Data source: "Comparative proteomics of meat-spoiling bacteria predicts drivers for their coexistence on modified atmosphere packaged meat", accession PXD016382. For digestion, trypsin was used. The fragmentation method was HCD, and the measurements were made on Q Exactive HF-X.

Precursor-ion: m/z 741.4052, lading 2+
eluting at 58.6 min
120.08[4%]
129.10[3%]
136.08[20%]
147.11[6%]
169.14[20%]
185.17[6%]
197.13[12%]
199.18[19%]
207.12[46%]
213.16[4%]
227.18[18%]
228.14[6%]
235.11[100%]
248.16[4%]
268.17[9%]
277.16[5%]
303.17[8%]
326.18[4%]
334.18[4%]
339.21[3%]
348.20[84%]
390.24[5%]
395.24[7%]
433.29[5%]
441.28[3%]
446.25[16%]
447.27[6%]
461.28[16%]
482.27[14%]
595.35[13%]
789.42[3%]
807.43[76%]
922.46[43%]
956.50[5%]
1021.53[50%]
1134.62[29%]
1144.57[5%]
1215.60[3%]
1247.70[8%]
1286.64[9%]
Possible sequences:
1. AYLLVDPDLSFTK	very high, 99%
Mods: none
Chemical formula: C70H108N14O21
Calculated monoisotopic mass: 1480.7813 Da
Precursor error: +9.8 ppm
Measured neutral mass: 1480.796 Da
Order not shown by the fragments: A1-Y2, P7-D8
Assignments: 235.11 -> b2, 348.20 -> b3, 807.43 -> y7, 1021.53 -> y9, 207.12 -> a2, 922.46 -> y8, 1134.62 -> y10, 136.08 -> imm Y, 199.18 -> int LL-CO, 227.18 -> int LL, 461.28 -> b4, 482.27 -> y4, 595.35 -> y5, 1247.70 -> y11, 395.24 -> y3, 185.17 -> int LV-CO, 147.11 -> y1, 433.29 -> a4, 390.24 -> int YLL, 277.16 -> int YL, 326.18 -> int PDL, 248.16 -> y2, 213.16 -> int LV, 120.08 -> imm F, 789.42 -> y7-H2O, 129.10 -> y1-H2O, 441.28 -> int LLVD